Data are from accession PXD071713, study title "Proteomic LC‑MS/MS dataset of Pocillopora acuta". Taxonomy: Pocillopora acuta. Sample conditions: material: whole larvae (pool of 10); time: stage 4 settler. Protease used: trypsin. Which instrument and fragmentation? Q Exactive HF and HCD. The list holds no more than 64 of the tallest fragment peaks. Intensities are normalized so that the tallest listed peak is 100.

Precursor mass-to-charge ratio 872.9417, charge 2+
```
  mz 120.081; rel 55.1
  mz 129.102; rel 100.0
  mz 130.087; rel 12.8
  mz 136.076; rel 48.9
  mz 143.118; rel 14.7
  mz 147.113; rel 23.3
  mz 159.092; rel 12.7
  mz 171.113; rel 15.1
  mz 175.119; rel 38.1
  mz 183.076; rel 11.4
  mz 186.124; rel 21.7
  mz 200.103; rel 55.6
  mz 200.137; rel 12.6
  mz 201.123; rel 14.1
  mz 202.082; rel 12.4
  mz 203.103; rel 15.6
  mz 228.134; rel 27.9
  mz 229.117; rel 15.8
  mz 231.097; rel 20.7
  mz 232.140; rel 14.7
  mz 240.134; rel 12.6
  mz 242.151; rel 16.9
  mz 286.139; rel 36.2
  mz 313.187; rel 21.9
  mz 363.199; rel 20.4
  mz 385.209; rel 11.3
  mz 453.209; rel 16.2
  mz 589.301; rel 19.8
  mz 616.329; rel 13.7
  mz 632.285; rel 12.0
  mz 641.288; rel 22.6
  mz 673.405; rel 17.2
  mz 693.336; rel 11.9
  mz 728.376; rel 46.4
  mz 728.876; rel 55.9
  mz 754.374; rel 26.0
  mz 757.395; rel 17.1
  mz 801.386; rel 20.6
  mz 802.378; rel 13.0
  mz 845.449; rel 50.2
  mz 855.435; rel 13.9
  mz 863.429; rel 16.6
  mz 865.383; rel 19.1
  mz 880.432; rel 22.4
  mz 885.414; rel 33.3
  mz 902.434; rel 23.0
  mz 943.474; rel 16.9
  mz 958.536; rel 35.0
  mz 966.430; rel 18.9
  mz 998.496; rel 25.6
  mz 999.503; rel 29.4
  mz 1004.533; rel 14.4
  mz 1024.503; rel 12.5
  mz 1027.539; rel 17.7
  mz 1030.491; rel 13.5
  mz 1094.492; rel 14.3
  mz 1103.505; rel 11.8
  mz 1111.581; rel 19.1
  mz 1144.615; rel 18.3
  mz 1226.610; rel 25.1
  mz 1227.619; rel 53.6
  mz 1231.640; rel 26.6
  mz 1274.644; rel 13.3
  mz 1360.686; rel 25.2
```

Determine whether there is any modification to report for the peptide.
None.

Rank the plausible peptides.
{"ADVVESWIGDKEGIAR": 0.90}

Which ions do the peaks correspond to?
159.092 (imm W), 175.119 (y1), 286.139 (b3), 385.209 (b4), 616.329 (y11++), 673.405 (y6), 845.449 (y8), 958.536 (y9), 1144.615 (y10), 1231.640 (y11), 1360.686 (y12)

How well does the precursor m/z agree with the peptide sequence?
A theoretical m/z of 872.9469 puts the error at -5.9 ppm.

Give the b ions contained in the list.
b3 and b4.

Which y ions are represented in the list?
y1, y6, y8, y9, y10, y11 and y12.